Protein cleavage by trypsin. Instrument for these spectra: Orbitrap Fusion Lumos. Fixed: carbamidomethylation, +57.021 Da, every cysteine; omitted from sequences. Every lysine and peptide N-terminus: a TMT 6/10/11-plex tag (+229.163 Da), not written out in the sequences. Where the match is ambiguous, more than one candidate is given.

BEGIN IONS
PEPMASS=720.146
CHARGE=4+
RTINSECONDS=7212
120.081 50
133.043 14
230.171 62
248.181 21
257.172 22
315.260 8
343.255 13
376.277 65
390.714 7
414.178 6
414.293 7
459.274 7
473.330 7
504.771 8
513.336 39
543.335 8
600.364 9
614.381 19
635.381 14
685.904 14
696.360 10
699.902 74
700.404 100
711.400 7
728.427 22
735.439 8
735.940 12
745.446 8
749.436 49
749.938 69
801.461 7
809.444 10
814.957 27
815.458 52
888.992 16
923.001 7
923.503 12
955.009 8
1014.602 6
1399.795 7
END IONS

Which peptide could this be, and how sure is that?
IAEAFRLPAAEVMFCTLNTHK
Confidence: 0.99

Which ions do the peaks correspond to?
y1 = 376.28 | y2 = 513.34 | y2^2 = 257.17 | y4 = 728.43 | b1 = 343.26 | b2 = 414.29 | b3 = 543.34 | b6^2 = 459.27 | b10^2 = 635.38 | b11^2 = 699.90 | b12^2 = 749.44 | b13^2 = 814.96 | y4-NH3 = 711.40 | a1 = 315.26 | imm(F) = 120.08 | imm(C(cam)) = 133.04 | whole tag = 230.17 | b11^2+i = 700.40 | b12^2+i = 749.94

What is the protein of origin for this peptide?
PDZ domain-containing protein GIPC1 (Gipc1, Q9Z0G0), residues 86 to 106.

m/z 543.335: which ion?
That's b3 at m/z 543.335, in other words the first 3 residues (IAE), charge 1+.

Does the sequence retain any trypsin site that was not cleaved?
1; cleavage was missed after R6.

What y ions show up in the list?
y1, y2 and y4.